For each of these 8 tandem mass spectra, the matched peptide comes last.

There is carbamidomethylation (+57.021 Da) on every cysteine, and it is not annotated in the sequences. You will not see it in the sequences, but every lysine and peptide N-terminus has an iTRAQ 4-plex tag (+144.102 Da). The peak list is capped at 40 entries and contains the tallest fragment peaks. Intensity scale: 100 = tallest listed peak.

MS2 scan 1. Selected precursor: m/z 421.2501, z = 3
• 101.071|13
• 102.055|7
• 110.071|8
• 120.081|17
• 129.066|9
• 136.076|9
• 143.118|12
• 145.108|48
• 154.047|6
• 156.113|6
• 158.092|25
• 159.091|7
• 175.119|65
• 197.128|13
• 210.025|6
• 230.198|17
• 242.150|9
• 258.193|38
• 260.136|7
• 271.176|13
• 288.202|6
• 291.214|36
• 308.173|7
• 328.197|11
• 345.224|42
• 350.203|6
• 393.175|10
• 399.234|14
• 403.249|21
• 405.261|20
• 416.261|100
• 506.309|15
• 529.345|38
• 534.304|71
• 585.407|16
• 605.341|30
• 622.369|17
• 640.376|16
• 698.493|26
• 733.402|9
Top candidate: IFEAQIAGLR [very high]
Explained intensity: 75% | Source protein: Keratin, type II cytoskeletal 7 (Krt7, Q9DCV7)
Peak assignments: {"y1": 175.119, "y2": 288.202, "y3": 345.224, "y4": 416.261, "y5": 529.345, "b1": 258.193, "b2": 405.261, "b3": 534.304, "b4": 605.341, "b5": 733.402, "y1-NH3": 158.092, "y2-NH3": 271.176, "y3-NH3": 328.197, "y4-NH3": 399.234, "y6-NH3": 640.376, "a1": 230.198, "a3": 506.309, "int AG": 129.066, "int QI": 242.150, "immonium Q": 101.071, "immonium E": 102.055, "immonium F": 120.081, "tag ion": 145.108}

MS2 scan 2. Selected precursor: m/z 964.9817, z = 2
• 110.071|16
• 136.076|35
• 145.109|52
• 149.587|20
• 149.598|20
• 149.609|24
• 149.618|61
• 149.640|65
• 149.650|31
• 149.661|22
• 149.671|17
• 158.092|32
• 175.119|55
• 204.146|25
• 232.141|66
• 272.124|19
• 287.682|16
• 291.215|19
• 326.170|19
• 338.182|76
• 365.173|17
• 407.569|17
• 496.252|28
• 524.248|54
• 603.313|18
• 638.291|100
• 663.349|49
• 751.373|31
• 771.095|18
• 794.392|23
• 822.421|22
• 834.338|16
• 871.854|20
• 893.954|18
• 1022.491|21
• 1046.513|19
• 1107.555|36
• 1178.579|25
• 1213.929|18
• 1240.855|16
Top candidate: SYENLAAEIMPVEYR [very high]
Explained intensity: 61% | Source protein: Protein Hook homolog 1 (Hook1, Q8BIL5)
Peak assignments: {"y1": 175.119, "y2": 338.182, "y5": 663.349, "y6": 794.392, "y9": 1107.555, "y10": 1178.579, "b1": 232.141, "b3": 524.248, "b4": 638.291, "b5": 751.373, "b6": 822.421, "b8": 1022.491, "y1-NH3": 158.092, "a1": 204.146, "a3": 496.252, "int AAE": 272.124, "int PVE": 326.170, "immonium Y": 136.076, "tag ion": 145.109}

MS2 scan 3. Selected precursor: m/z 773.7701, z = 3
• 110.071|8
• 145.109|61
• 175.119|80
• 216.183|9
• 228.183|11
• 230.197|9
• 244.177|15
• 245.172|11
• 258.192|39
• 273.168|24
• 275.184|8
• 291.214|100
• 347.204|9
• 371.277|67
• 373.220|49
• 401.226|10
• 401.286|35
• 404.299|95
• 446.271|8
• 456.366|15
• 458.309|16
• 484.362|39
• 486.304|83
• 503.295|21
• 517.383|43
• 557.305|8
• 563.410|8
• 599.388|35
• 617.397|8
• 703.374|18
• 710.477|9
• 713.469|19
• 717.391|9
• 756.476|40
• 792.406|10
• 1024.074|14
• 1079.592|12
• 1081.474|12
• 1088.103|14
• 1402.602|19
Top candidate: QAGPASVPLRTEEEFKK [high]
Explained intensity: 23% | Source protein: Protein disulfide-isomerase A3 (Pdia3, P27773)
Peak assignments: {"y1": 291.214, "y2": 563.410, "y3": 710.477, "y16^2": 1024.074, "b1": 273.168, "b3": 401.226, "y6-H2O": 1079.592, "a1": 245.172, "tag ion": 145.109}

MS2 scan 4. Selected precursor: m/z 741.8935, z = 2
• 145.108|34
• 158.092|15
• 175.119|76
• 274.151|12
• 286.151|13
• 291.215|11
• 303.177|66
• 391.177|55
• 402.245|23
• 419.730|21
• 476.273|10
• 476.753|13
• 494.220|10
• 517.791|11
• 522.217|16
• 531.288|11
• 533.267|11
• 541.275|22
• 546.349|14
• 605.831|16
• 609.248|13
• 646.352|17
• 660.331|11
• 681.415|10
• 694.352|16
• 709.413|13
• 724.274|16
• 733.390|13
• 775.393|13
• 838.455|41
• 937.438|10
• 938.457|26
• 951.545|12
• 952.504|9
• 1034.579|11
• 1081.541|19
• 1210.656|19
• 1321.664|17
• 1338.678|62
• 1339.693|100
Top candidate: NKYEEEINR [very high]
Explained intensity: 28% | Source protein: Keratin, type II cytoskeletal 7 (Krt7, Q9DCV7)
Peak assignments: {"y1": 175.119, "y3": 402.245, "y4": 531.288, "y5": 660.331, "b5": 952.504, "b5^2": 476.753, "b6": 1081.541, "b6^2": 541.275, "y1-NH3": 158.092, "int KYEE": 694.352, "tag ion": 145.108}

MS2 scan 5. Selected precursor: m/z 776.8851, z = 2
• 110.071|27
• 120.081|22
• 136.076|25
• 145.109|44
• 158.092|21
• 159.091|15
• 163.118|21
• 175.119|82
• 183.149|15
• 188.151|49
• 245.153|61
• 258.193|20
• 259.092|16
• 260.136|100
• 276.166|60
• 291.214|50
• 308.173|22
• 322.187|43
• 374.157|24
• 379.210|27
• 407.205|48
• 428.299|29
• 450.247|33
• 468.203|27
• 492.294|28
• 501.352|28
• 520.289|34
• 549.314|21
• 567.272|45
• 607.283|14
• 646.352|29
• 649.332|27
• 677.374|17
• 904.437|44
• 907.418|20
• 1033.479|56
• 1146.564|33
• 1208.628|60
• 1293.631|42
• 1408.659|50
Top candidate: DFLEEELQETR [very high]
Explained intensity: 51% | Source protein: Uncharacterized protein C6orf163 homolog (Gm136, Q3V037)
Peak assignments: {"y1": 175.119, "y2": 276.166, "y5": 646.352, "y7": 904.437, "y8": 1033.479, "y9": 1146.564, "y10": 1293.631, "b1": 260.136, "b2": 407.205, "b3": 520.289, "b4": 649.332, "b6": 907.418, "y1-NH3": 158.092, "a2": 379.210, "a3": 492.294, "int EE": 259.092, "immonium F": 120.081, "tag ion": 145.109}

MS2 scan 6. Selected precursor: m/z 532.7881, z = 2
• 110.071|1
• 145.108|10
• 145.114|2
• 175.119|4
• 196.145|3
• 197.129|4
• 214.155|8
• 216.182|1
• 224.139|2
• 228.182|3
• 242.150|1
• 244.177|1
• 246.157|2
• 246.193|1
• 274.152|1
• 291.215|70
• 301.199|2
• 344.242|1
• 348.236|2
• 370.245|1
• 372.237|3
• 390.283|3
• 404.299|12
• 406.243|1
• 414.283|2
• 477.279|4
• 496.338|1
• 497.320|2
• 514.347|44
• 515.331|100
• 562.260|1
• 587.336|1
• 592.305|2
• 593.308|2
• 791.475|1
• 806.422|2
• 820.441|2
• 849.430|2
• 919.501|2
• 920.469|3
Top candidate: ATTEETLR [high]
Explained intensity: 5% | Source protein: Uncharacterized protein C12orf60 homolog (Q810N5)
Peak assignments: {"y1": 175.119, "y7": 849.430, "tag ion": 145.108}

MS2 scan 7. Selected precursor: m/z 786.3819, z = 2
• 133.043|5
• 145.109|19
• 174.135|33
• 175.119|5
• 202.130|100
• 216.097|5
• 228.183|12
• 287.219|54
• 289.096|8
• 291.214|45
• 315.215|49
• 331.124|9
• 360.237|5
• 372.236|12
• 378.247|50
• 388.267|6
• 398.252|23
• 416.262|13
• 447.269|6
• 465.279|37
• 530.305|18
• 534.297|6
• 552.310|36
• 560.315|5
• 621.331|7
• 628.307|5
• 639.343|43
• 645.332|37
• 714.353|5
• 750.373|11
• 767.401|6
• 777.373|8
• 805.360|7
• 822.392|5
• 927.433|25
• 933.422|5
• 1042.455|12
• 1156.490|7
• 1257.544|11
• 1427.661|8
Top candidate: GITNDCQSSSSK [very high]
Explained intensity: 92% | Source protein: Coiled coil domain containing 200 (Ccdc200, A0A1B0GSX1)
Peak assignments: {"y1": 291.214, "y2": 378.247, "y3": 465.279, "y4": 552.310, "y5": 639.343, "y6": 767.401, "y7": 927.433, "y8": 1042.455, "y10": 1257.544, "b1": 202.130, "b2": 315.215, "b3": 416.262, "b4": 530.305, "b5": 645.332, "b6": 805.360, "b7": 933.422, "y2-H2O": 360.237, "y3-H2O": 447.269, "y4-H2O": 534.297, "y5-H2O": 621.331, "y6-NH3": 750.373, "b3-H2O": 398.252, "b5-NH3": 628.307, "a1": 174.135, "a2": 287.219, "a3": 388.267, "prec-H2O^2": 777.373, "int TN": 216.097, "int CQ": 289.096, "int TND": 331.124, "immonium C(cam)": 133.043, "tag ion": 145.109}

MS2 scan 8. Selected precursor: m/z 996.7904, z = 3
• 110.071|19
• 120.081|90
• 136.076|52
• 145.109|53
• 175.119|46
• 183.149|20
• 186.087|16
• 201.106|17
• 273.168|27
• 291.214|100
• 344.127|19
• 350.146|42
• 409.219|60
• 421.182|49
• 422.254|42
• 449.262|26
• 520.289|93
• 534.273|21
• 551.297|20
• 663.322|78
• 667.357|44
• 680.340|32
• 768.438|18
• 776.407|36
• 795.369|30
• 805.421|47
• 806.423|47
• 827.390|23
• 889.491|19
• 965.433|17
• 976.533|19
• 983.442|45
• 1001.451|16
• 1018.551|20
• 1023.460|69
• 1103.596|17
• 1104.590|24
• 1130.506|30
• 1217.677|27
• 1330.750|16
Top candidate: IFDFCSSFLLNGQEYPMDEEMK [high]
Explained intensity: 53% | Source protein: Sodium/potassium-transporting ATPase subunit alpha-4 (Atp1a4, Q9WV27)
Peak assignments: {"y1": 291.214, "y2": 422.254, "y3": 551.297, "y4": 680.340, "y5": 795.369, "y7": 1023.460, "b3": 520.289, "b4": 667.357, "b5": 827.390, "b7": 1001.451, "y3-NH3": 534.273, "b7-H2O": 983.442, "b8-H2O": 1130.506, "int GQ": 186.087, "int PMD": 344.127, "immonium F": 120.081, "immonium Y": 136.076, "tag ion": 145.109}

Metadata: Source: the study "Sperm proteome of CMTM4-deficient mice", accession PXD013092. Species of origin: Mus musculus. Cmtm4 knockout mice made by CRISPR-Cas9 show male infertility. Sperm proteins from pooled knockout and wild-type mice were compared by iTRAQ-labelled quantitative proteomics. The proteins were cleaved with trypsin. MS instrument: Q Exactive.